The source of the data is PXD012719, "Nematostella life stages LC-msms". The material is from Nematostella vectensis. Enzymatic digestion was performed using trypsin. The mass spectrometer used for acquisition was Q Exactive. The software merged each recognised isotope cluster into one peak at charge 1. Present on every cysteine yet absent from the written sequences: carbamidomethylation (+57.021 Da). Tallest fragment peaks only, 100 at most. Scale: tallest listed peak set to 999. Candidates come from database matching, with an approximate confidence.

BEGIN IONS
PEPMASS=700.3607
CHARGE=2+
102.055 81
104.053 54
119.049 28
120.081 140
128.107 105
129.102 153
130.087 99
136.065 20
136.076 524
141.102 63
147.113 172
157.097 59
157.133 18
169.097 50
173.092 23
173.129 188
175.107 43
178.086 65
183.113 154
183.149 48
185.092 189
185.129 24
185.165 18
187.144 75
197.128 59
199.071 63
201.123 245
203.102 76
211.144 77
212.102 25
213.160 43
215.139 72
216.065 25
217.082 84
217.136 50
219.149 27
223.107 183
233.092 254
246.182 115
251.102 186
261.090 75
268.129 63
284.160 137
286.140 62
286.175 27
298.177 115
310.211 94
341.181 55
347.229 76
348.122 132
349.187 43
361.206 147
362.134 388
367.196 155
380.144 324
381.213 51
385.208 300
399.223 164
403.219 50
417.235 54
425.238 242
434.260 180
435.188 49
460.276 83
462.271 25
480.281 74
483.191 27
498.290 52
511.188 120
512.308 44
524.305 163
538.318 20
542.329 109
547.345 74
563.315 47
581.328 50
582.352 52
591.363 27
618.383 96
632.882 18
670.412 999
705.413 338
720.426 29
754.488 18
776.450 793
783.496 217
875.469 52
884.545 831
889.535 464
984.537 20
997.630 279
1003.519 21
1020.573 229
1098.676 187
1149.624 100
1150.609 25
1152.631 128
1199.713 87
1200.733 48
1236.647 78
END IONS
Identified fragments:
102.055 → Imm-E
104.053 → Imm-M
129.102 → y1-H2O
130.087 → y1-NH3
136.076 → Imm-Y
147.113 → y1
223.107 → a2
233.092 → b2-H2O
251.102 → b2
347.229 → y3
362.134 → b3-H2O
380.144 → b3
417.235 → y4-NH3
434.260 → y4
547.345 → y5
618.383 → y6
1020.573 → y10
1149.624 → y11
1236.647 → y12
Candidates, best first:
1) YSEM[Oxidation]IAAAISSLK (99%)
Molecular formula: C61H102N14O21S | Monoisotopic mass: 1398.7065 Da | Intensity explained: 25% | Bonds covered: 8 of 12 | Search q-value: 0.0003 | Protein match: H15 domain-containing protein (NEMVEDRAFT_v1g29793, A7SLB2) | Location: 9-21